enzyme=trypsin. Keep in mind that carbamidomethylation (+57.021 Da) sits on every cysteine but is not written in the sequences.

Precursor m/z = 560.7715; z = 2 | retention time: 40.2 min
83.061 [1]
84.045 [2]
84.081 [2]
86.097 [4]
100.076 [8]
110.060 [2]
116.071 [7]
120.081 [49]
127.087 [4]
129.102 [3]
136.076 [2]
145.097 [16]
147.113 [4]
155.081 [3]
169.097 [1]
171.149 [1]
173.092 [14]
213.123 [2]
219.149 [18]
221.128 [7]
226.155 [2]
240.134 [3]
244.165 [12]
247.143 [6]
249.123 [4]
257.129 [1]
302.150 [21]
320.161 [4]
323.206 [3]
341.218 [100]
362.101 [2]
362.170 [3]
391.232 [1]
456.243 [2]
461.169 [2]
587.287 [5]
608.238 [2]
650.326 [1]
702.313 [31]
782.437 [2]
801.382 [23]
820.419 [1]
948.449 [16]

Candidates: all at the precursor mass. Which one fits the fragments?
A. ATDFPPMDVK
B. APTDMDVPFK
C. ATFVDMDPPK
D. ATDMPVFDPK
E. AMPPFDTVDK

Selected: C, ATFVDMDPPK. b and y ions that find a matching peak: 3 for A, 3 for B, 10 for C, 4 for D and 1 for E.

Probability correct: 0.99
Peak identities: 84.081 = imm. K-NH3; 120.081 = imm. F; 129.102 = y1-H2O; 145.097 = a2; 147.113 = y1; 155.081 = b2-H2O; 173.092 = b2; 219.149 = internal-FV-CO; 221.128 = internal-TF-CO; 226.155 = y2-H2O; 244.165 = y2; 247.143 = internal-FV; 249.123 = internal-TF; 302.150 = b3-H2O; 320.161 = b3; 323.206 = y3-H2O; 341.218 = y3; 362.101 = internal-DMD; 362.170 = internal-FVD; 456.243 = y4; 461.169 = internal-VDMD; 587.287 = y5; 702.313 = y6; 801.382 = y7; 948.449 = y8